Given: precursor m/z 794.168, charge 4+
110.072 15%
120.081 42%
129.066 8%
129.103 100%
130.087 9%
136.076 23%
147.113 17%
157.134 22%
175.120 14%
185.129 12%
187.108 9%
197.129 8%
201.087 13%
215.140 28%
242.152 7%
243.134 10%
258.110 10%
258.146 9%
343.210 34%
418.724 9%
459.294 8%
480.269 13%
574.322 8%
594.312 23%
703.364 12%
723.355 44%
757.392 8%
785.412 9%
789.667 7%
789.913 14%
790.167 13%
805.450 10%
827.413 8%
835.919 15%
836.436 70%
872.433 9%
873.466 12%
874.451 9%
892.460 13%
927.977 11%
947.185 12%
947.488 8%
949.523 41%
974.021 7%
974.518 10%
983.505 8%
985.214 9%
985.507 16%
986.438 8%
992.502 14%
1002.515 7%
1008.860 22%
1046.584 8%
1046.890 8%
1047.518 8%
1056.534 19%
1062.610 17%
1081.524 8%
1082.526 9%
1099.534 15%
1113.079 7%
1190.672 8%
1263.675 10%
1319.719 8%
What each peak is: y1+ 175.120 | y3+ 343.210 | y4+ 480.269 | y5+ 594.312 | y6+ 723.355 | y7+ 836.436 | y7++ 418.724 | y8+ 949.523 | y9+ 1062.610 | y10+ 1190.672 | y11+ 1319.719 | y17++ 974.021 | b2+ 243.134 | b8+ 986.438 | b9+ 1099.534 | b14++ 835.919 | b15++ 892.460 | b16++ 927.977 | b17++ 992.502 | b18++ 1056.534 | b19++ 1113.079 | b9-H2O+ 1081.524 | b14-NH3++ 827.413 | b17-H2O++ 983.505 | b18-H2O++ 1047.518 | a2+ 215.140 | p-H2O++++ 789.667 | p-NH3++++ 789.913 | int IA-CO 157.134 | int IA 185.129 | int SV 187.108 | int AE 201.087 | int QL 242.152 | int QE 258.110 | int KE 258.146 | immonium H 110.072 | p-NH3++++ iso1 790.167 | y17++ iso1 974.518 | b9-H2O+ iso1 1082.526
What it could be:
- ELDQKEENIKSVQEIAEQLLLENHPAR [99%]
Molecular formula: C136H225N39O48
Share of listed intensity explained: 61%
Cleavages seen: 16 of 26
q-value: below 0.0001
Organism: Homo sapiens
Measured neutral mass: 3172.643 Da
Order taken from the database: E1-L2, D3-N8, S11-E14, P25-A26

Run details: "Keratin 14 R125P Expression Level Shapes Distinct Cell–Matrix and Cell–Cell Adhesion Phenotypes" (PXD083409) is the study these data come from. Organism of origin: Homo sapiens. Protease used: trypsin. The mass spectrometer was Q Exactive HF.